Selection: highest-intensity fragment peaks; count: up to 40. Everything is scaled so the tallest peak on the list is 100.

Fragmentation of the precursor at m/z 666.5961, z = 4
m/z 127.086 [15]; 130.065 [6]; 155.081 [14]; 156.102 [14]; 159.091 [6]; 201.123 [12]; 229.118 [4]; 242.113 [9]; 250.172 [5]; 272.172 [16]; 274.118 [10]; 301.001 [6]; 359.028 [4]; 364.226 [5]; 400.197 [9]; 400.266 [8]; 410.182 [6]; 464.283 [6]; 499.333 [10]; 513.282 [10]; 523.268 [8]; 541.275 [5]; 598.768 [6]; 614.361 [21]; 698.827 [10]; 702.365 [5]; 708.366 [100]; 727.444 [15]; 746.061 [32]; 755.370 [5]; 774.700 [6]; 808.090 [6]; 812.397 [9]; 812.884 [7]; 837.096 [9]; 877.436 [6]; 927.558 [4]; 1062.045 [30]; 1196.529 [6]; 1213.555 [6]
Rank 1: GPSWLPGRPWTGAEEDK[Lactyl]IDVKPR
Confidence: weak
Annotated peaks:
a2	127.09
b2	155.08
imm. W	159.09
internal ID-CO	201.12
internal ID	229.12
b3	242.11
y4++	250.17
y2	272.17
internal SW	274.12
y6++	364.23
y3	400.27
b4-H2O	410.18
y7++	464.28
y4	499.33
y8-NH3++	513.28
b5-H2O	523.27
b5	541.28
y5	614.36
y18+++	708.37
y6	727.44
y19+++	746.06
b20+++	755.37
y20+++	808.09
y21+++	837.10
y7	927.56
y18++	1062.05

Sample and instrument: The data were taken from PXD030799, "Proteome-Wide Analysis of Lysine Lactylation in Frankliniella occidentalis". The material is from Frankliniella sp. BIOUG14947-G11. Experimental condition: material: whole insect; extract: anti-lactyllysine immunoaffinity enrichment. enzyme=trypsin. Instrument: Q Exactive HF (fragmentation by HCD).